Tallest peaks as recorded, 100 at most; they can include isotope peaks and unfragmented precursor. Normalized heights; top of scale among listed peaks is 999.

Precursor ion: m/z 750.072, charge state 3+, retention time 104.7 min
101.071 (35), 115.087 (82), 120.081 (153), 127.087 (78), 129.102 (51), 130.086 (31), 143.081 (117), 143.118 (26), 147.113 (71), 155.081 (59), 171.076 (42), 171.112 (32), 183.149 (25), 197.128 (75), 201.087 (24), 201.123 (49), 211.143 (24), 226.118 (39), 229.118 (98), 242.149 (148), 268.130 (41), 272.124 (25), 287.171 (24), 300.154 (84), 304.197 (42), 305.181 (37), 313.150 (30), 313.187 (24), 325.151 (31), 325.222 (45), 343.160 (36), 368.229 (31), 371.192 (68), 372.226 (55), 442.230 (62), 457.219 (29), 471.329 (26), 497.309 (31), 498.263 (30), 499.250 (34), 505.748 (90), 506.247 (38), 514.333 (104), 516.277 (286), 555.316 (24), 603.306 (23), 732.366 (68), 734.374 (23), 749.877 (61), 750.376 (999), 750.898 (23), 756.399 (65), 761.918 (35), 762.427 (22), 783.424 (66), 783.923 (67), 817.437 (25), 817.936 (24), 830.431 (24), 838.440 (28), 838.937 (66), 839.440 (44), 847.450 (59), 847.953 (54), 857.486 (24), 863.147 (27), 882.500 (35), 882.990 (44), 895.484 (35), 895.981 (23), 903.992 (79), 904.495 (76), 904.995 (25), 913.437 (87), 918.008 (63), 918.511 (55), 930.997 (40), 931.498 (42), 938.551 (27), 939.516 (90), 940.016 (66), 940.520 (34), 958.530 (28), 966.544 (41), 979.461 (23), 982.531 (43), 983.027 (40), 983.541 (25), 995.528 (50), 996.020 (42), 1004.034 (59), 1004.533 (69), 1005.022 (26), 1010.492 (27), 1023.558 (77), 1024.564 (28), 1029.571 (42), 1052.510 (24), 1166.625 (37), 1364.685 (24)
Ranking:
1) AAVEALQSQALHATSQQPLR[Deamidated]K, probability 0.90
PTMs: citrullination on R20; Molecular formula: C96H162N30O32; Measured neutral mass: 2247.194 Da; Order not fixed by the main ion series: S8-L11, S15-Q17, P18-L19
Fragment annotation: b3+ at 242.149, b2+ at 143.081, y4+ at 514.333, y17++ at 939.516, internal AVE at 300.154, a2+ at 115.087, y16++ at 903.992, y16++ M+1 at 904.495, y1+ at 147.113, y18++ M+1 at 1004.533, b4+ at 371.192, y14++ M+1 at 783.923, y15-NH3++ at 838.937, y14++ at 783.424, y17++ M+1 at 940.016, b5+ at 442.230, y15++ at 847.450, y18++ at 1004.034, y15++ M+1 at 847.953, y1-H2O+ at 129.102, y18-NH3++ at 995.528, y15-NH3++ M+1 at 839.440, y2+ at 304.197, y9+ at 1029.571, y17-NH3++ M+1 at 931.498, y17-NH3++ at 930.997, y10+ at 1166.625, imm(Q) at 101.071, y16-NH3++ at 895.484, y17++ M+2 at 940.520, y4-NH3+ at 497.309, internal PLR[Deamidated] at 368.229, y1-NH3+ at 130.086, y15-H2O++ at 838.440, y8+ at 958.530, y16++ M+2 at 904.995, b6+ at 555.316, y7+ at 857.486, y2-NH3+ at 287.171, y5-NH3++ at 313.187, y16-NH3++ M+1 at 895.981

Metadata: The material is from Homo sapiens. Conditions of this sample: material: brain; extract: sarkosyl-insoluble fraction; method: label-free LC-MS/MS, Q Exactive Plus. The peptides result from digestion with trypsin. Fragmentation: HCD.